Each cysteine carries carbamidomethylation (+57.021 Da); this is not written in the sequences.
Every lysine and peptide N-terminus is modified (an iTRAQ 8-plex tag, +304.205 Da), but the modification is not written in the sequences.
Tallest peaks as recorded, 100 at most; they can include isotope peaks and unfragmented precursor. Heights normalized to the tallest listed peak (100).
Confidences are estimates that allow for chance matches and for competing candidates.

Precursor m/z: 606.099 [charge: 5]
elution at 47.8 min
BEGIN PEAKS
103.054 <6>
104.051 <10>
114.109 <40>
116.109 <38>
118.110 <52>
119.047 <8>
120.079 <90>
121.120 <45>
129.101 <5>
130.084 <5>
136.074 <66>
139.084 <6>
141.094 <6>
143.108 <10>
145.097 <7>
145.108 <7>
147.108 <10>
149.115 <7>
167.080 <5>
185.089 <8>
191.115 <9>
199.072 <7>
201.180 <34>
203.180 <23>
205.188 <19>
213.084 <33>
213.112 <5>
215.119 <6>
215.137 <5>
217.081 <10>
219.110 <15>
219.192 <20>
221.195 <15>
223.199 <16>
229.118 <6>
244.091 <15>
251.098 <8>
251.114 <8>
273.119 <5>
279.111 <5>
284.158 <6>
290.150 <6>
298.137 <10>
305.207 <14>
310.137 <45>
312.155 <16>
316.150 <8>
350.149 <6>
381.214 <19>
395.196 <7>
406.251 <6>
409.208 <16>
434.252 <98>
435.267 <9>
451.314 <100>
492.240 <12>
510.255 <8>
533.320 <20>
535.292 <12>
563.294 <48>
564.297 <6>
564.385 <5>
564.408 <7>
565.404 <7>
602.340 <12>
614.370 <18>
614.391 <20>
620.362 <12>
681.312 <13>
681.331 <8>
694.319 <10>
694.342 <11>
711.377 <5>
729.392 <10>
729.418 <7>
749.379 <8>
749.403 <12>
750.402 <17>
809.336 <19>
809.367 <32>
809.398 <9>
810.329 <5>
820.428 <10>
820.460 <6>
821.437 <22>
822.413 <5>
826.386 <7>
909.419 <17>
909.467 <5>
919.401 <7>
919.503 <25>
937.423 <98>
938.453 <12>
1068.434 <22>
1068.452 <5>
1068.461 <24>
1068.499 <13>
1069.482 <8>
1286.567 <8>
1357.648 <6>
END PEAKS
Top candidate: EEMDQMFAAFPPDVTGNLDYK (confidence 0.99)
PTMs: only the fixed ones
Calculated mass: 3025.4663 Da
Intensity explained: 49%
Bond coverage: 10 of 20
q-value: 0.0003
Neutral mass: 3025.459 Da
Order not fixed by the main ion series: F7-A8, A9-L18
Fragment annotation:
ion	m/z
y1	451.314
y2	614.391
y3	729.418
b1	434.252
b2	563.294
b3	694.342
b4	809.367
b5	937.423
b6	1068.461
b8	1286.567
b5-H2O	919.401
a2	535.292
int(TGN)	273.119
int(FAA)	290.150
int(DVT-H2O)	298.137
int(PPD)	310.137
int(PDV)	312.155
int(DVT)	316.150
int(PPDV)	409.208
int(PPDVT)	510.255
imm(M)	104.051
imm(Y)	136.074
reporter	114.109
reporter	116.109
reporter	118.110
reporter	121.120
b2 isotope	564.297

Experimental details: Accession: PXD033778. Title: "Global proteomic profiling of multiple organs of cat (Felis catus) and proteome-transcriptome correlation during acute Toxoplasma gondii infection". Sampled organism(s): Felis catus. Conditions of this sample: time: 7 days post-infection. Peptides were generated by digestion with trypsin. The mass spectrometer used for acquisition was TripleTOF 5600.